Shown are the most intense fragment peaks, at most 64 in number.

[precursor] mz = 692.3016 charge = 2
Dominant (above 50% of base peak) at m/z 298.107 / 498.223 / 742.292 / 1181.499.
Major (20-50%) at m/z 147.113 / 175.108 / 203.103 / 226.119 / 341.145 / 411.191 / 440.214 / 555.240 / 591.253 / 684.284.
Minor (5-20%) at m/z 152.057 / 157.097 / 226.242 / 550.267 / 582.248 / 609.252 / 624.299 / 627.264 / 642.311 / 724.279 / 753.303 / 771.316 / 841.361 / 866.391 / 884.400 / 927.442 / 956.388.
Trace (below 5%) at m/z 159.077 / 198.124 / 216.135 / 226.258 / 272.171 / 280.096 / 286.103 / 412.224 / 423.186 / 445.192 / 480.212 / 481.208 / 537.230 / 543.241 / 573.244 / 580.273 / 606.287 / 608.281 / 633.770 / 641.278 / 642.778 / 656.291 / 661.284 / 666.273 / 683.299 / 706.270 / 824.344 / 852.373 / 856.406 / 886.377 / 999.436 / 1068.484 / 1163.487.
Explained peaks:
298.107,y2
742.292,y6
1181.499,y10
498.223,y4
175.108,a2
203.103,b2
440.214,internal PQDV
147.113,y1
341.145,internal PQD
684.284,internal PQDVDE
591.253,y10(2+)
226.119,internal PQ
555.240,internal PQDVD
411.191,y3
956.388,y8
609.252,y5-18
841.361,y7
642.311,b6
624.299,b6-18
582.248,y10-18(2+)
627.264,y5
724.279,y6-18
480.212,y4-18
280.096,y2-18
886.377,b8
198.124,internal PQ-28
1163.487,y10-18
683.299,prec-18(2+)
543.241,b5
1068.484,b10-18
445.192,internal DESI
Potential peptides:
1. TTPQDVDESIC[Trioxidation]K: 90%
Modifications: trioxidation on C11
Elemental formula: C54H90N14O26S
Mass error: +1.1 ppm
Intensity explained: 80%
Organism: Arabidopsis thaliana
Observed mass: 1382.589 Da
Order not shown by the fragments: P3-Q4

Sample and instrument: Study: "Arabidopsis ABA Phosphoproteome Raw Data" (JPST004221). The sample was prepared from Arabidopsis thaliana. The enzyme used for digestion was trypsin. Peptides were fragmented with HCD and the spectra were recorded on Q Exactive.